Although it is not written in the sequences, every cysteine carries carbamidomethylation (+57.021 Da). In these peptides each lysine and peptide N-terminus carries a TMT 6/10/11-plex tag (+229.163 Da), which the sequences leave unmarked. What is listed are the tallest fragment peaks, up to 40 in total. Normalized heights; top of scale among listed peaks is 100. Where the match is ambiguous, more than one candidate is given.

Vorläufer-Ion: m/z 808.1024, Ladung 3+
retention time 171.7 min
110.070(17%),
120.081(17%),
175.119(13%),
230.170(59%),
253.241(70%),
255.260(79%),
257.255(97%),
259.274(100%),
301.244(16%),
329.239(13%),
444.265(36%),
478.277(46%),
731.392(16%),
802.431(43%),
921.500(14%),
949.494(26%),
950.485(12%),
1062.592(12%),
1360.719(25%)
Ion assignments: 230.17 = intact tag, 478.28 = y(4), 802.43 = b(5), 444.27 = b(2), 949.49 = b(6), 1360.72 = y(10), 120.08 = Imm-F, 110.07 = Imm-H, 301.24 = a(1), 731.39 = b(4), 921.50 = a(6), 175.12 = y(1), 329.24 = b(1), 1062.59 = b(7)
ID: VDWTAFISHADKDVGFR (prob. 0.99)
PTMs: only the fixed ones | Formula: C106[13C]8H170N26[15N]2O30 | Theoretical neutral mass: 2421.2847 Da | Precursor mass error: +0.3 ppm | Cleavages seen: 8 of 16 | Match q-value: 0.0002 | Protein: Collagen, type IX, alpha (MGAL_10B012587, A0A8B6GDL1) | Protein's organism: Mytilus galloprovincialis | Precursor neutral mass: 2421.285 Da

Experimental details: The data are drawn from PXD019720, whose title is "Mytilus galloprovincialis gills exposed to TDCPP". The sample under study is from Mytilus galloprovincialis. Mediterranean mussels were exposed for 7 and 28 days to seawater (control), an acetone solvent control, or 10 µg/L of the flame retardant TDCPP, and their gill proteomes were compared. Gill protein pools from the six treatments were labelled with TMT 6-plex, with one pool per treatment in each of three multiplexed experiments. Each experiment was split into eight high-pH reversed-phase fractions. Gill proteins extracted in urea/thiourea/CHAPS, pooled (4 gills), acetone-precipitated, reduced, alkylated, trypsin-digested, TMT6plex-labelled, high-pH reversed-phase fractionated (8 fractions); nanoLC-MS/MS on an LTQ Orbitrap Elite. The sample: run type: fraction series; material: gills; mixed conditions: control, solvent control (acetone) and TDCPP 10 µg/L at 7 and 28 days; extract: high pH reversed-phase peptide fraction; fraction: fraction 7. Proteolysis was carried out with trypsin. Measured on LTQ Orbitrap Elite.